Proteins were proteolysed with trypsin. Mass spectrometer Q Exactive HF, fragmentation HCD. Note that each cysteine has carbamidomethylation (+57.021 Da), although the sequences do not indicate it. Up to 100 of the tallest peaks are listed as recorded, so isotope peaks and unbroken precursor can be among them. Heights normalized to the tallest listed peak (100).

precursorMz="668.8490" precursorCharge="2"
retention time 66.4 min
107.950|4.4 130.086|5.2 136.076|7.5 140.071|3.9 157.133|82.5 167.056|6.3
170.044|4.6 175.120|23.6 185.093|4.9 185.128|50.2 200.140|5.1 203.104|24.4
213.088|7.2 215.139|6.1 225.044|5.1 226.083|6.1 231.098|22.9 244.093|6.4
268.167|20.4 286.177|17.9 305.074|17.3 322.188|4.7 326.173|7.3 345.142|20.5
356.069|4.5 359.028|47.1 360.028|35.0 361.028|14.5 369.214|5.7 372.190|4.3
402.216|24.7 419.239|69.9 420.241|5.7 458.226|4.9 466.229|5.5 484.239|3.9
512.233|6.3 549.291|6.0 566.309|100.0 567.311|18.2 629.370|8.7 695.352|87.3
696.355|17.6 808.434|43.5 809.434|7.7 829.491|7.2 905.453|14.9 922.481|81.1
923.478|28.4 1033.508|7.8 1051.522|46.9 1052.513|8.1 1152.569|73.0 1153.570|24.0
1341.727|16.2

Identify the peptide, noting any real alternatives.
ALTENLEFPFR
Confidence in the match: 0.99

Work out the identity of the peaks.
566.309 → y4
695.352 → y5
157.133 → a2
922.481 → y7
1152.569 → y9
419.239 → y3
185.128 → b2
1051.522 → y8
808.434 → y6
923.478 → y7 isotope
402.216 → y3-NH3
203.104 → TE-CO internal
1153.570 → y9 isotope
175.120 → y1
231.098 → TE internal
345.142 → TEN internal
268.167 → b3-H2O
567.311 → y4 isotope
286.177 → b3
696.355 → y5 isotope
905.453 → y7-NH3
1033.508 → y8-H2O
809.434 → y6 isotope
213.088 → TE-H2O internal
244.093 → EN internal
512.233 → b5-NH3
215.139 → LT internal
226.083 → EN-H2O internal
420.241 → y3 isotope
458.226 → LTEN internal
322.188 → y2

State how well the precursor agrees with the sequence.
Expected m/z 668.8484; deviation +0.9 ppm.

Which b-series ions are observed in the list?
b2 and b3.

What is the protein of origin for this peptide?
Cytochrome P450 55A2 (SMACR_06378, A0A8S8ZM84), residues 43 to 53.